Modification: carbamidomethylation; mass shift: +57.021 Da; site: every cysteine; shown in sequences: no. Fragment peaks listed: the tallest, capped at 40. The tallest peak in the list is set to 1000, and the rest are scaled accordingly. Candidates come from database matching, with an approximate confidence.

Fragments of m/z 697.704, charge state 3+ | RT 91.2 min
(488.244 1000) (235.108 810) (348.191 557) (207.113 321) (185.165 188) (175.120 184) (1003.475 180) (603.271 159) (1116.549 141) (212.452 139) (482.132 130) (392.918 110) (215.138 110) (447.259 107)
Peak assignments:
175.120: y1 +R
488.244: y4 +PTD
603.271: y5 +D
1003.475: y9
1116.549: y10 +L
235.108: b2 +YA
348.191: b3 +L
447.259: b4 +V
207.113: a2
Shortlist: {"YALVIGTEKLSDVVDPTDR": "90%"}
Mods: none | Monoisotopic mass: 2090.0895 Da | Bond coverage: 8 of 18 | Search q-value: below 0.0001 | Stretches of unproven order: Y1-A2, I5-K9, S11-V14, P16-D18

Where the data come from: The sample was obtained from Microbacterium sp. The sample: strain: Viu2A. Digestion enzyme: trypsin. Instrument: Q Exactive HF.